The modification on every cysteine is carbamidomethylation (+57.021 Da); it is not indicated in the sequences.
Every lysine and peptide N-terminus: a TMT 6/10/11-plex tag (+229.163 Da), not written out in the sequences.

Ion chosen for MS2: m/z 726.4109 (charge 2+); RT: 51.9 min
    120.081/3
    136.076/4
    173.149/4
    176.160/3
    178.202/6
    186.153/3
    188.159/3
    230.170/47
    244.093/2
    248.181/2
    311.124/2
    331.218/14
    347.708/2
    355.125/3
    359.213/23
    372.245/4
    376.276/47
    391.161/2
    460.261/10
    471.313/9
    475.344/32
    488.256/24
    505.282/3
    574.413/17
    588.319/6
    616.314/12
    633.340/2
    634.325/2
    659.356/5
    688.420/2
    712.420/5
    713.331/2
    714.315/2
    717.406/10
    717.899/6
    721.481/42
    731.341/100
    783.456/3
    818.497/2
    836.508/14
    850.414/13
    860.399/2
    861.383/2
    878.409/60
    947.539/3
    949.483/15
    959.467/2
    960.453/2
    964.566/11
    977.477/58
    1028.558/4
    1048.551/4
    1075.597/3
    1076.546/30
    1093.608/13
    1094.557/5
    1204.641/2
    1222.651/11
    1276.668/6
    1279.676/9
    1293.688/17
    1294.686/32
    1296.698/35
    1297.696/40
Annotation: immonium F = 120.081; tag ion = 230.170; QD internal = 244.093; a1 = 331.218; b1 = 359.213; y1 = 376.276; QDF internal = 391.161; a2 = 460.261; y2 = 475.344; b2 = 488.256; y3 = 574.413; a3 = 588.319; b3 = 616.314; b4-H2O = 713.331; b4-NH3 = 714.315; p-H2O^2 = 717.406; p-NH3^2 = 717.899; y4 = 721.481; b4 = 731.341; y5-H2O = 818.497; y5 = 836.508; a5 = 850.414; b5-H2O = 860.399; b5-NH3 = 861.383; b5 = 878.409; y6-NH3 = 947.539; a6 = 949.483; b6-H2O = 959.467; b6-NH3 = 960.453; y6 = 964.566; b6 = 977.477; a7 = 1048.551; y7-H2O = 1075.597; b7 = 1076.546; y7 = 1093.608
Rank 1: EEQDFVVK (secure, 99%)
Mods: only the fixed ones | Chemical formula: C60[13C]8H108N12[15N]2O20 | Calculated mass: 1450.8073 Da | Cleavages seen: 7 of 7 | Precursor neutral mass: 1450.807 Da

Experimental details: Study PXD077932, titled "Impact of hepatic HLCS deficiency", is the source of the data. Biological source: Mus musculus. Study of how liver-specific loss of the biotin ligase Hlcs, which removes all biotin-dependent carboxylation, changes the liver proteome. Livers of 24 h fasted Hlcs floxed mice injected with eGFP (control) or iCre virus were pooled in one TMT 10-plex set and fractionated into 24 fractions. Conditions of this sample: run type: fraction series; material: liver; genotype: Hlcs floxed; time: 24 h fasted; tmt mix: eGFP-injected control and iCre-injected Hlcs liver knockout; fraction: 19. The proteins had been digested by trypsin. Measured on Orbitrap Fusion Lumos (HCD).